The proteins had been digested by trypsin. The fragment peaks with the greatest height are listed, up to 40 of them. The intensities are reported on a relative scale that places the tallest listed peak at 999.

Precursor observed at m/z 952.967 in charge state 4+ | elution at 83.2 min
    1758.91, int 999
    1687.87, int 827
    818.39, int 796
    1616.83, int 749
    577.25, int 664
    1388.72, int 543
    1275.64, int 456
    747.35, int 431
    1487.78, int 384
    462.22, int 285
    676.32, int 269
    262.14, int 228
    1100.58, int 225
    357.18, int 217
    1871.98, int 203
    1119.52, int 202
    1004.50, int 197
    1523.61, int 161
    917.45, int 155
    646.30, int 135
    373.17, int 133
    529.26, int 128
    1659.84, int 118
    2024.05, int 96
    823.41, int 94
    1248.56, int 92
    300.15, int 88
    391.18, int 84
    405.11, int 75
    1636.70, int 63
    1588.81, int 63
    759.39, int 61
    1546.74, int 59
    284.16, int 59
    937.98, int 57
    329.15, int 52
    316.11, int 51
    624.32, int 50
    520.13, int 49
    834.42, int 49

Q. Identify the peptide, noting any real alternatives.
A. {"IGKDDPAHINDVIVEAAISTILDC[+57.0215]EDSVAAVDAEDK": 0.99}

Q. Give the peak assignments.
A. y2 = 262.14; internal VEA = 300.15; internal DAE = 316.11; internal NDV = 329.15; internal AAVD = 357.18; y3-H2O = 373.17; y3 = 391.18; internal DC[+57.0215]E = 405.11; y4 = 462.22; internal DC[+57.0215]ED = 520.13; b5 = 529.26; y5 = 577.25; y6 = 676.32; y7 = 747.35; y8 = 818.39; b8 = 834.42; y9 = 917.45; y10 = 1004.50; y11 = 1119.52; y12 = 1248.56; b12 = 1275.64; b13 = 1388.72; b14 = 1487.78; y14 = 1523.61; b15 = 1616.83; y15 = 1636.70; b16 = 1687.87; b17 = 1758.91; b18 = 1871.98

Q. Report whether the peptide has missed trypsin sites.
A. Missed cleavages: 1; C-terminal to K3.

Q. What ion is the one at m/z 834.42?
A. What appears at m/z 834.42 is b8, namely the first 8 residues (IGKDDPAH), charge 1+.

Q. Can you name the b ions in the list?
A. b5, b8, b12, b13, b14, b15, b16, b17 and b18.